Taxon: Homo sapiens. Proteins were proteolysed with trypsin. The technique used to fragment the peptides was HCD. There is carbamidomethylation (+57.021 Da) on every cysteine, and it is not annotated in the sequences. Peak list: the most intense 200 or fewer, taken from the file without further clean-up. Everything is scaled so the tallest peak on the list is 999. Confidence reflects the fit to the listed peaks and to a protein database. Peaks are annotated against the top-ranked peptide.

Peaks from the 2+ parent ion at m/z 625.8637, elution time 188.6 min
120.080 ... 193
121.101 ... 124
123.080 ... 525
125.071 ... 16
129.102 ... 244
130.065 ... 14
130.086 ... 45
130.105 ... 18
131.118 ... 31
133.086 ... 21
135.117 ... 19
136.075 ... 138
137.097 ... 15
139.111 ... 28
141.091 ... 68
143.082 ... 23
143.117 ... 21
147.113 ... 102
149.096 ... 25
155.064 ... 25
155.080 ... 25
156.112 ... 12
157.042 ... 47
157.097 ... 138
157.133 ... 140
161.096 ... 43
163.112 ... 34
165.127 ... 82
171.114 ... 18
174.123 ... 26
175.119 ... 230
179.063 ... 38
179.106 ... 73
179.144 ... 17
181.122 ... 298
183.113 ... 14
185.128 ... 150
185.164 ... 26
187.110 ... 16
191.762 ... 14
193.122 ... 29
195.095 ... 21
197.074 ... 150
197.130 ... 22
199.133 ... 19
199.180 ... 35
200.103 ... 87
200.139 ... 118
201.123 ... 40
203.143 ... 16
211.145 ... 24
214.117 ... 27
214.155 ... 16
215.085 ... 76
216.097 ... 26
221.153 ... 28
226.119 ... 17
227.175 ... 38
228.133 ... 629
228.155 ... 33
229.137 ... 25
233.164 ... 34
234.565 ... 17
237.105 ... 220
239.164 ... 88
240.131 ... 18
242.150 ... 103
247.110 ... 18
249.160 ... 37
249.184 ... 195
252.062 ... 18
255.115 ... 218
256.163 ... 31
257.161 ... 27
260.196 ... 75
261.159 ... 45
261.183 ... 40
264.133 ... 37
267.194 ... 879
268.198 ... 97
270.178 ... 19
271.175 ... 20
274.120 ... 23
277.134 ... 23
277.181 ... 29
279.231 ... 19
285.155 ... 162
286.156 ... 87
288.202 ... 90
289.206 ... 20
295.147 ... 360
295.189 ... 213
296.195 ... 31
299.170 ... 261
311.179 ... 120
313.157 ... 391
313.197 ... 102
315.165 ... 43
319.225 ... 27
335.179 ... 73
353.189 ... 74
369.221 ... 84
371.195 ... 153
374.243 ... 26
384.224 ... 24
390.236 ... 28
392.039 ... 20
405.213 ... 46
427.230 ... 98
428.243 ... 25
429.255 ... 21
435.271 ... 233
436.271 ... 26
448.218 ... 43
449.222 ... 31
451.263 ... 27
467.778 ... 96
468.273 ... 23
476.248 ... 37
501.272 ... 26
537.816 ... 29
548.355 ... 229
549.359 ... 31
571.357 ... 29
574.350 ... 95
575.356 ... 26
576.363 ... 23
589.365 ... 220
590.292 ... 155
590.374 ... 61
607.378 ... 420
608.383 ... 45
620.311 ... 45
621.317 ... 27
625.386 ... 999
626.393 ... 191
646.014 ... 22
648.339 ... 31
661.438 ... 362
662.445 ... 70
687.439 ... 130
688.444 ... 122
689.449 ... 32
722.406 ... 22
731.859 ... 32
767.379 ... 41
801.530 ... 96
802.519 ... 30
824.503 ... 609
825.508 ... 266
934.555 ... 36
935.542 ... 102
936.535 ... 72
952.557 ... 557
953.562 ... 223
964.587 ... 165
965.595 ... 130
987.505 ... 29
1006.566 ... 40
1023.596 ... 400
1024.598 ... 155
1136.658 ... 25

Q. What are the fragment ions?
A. 175.119 -> y1, 288.202 -> y2, 435.271 -> y3, 548.355 -> y4, 661.438 -> y5, 824.503 -> y6, 952.557 -> y7, 1023.596 -> y8, 228.133 -> b2, 299.170 -> b3, 427.230 -> b4, 590.292 -> b5, 935.542 -> y7-NH3, 468.273 -> y7-NH3 2+, 1006.566 -> y8-NH3, 200.139 -> a2, 271.175 -> a3, 374.243 -> internal-LLF, 390.236 -> internal-YLL, 405.213 -> internal-QYL, 476.248 -> internal-LAQY, 120.080 -> Imm-F, 136.075 -> Imm-Y, 229.137 -> b2 13C, 289.206 -> y2 13C, 436.271 -> y3 13C, 549.359 -> y4 13C, 662.445 -> y5 13C, 825.508 -> y6 13C, 953.562 -> y7 13C, 1024.598 -> y8 13C

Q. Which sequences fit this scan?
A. (carb)-ALAQYLLFLR, very strong